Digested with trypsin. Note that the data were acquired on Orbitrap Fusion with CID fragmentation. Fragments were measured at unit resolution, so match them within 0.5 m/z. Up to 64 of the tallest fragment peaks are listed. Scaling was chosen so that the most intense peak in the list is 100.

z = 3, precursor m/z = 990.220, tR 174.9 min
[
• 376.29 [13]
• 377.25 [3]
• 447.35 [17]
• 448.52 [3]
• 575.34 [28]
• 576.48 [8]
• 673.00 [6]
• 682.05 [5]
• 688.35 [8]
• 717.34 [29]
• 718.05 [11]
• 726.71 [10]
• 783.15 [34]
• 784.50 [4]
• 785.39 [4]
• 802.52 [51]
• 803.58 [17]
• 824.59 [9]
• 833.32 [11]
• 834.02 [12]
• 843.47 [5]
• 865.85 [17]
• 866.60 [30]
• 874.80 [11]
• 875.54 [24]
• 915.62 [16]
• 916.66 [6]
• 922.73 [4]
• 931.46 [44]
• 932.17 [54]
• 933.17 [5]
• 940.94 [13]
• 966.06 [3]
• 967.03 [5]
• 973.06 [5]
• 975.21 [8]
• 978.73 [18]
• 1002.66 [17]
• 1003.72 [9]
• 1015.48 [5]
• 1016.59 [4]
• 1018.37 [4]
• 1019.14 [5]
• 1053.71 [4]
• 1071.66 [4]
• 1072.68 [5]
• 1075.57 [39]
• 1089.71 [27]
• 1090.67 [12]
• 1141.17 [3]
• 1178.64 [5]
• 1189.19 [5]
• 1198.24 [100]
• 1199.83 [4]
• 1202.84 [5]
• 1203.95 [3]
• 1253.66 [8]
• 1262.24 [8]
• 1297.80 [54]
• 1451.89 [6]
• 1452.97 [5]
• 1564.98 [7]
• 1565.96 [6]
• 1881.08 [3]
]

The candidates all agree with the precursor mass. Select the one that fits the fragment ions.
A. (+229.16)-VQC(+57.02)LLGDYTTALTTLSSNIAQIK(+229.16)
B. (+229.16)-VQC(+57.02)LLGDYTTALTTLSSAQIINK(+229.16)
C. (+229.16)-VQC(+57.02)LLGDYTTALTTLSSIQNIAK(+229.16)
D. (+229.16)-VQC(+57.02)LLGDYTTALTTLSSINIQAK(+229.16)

(D)
Match counts for b and y ions: 11 for A, 10 for B, 12 for C and 14 for D.

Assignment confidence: 99%
Annotation: 376.29 y1; 377.25 y1+i; 447.35 y2; 448.52 y2+i; 575.34 y3; 576.48 y3+i; 688.35 y4; 717.34 b11-H2O(2+); 726.71 b11(2+); 783.15 b12(2+); 784.50 y5-H2O; 802.52 y5; 803.58 y5+i; 824.59 b13-H2O(2+); 833.32 b13(2+); 843.47 b5; 915.62 y6; 916.66 y6+i; 931.46 b15-H2O(2+); 940.94 b15(2+); 975.21 b16-H2O(2+); 1002.66 y7; 1003.72 y7+i; 1015.48 b7; 1016.59 b7+i; 1071.66 y8-H2O; 1072.68 y8-NH3; 1075.57 b18-H2O(2+); 1089.71 y8; 1090.67 y8+i; 1141.17 b19(2+); 1178.64 b8; 1202.84 y9; 1203.95 y9+i; 1451.89 b11; 1452.97 b11+i; 1564.98 b12; 1565.96 b12+i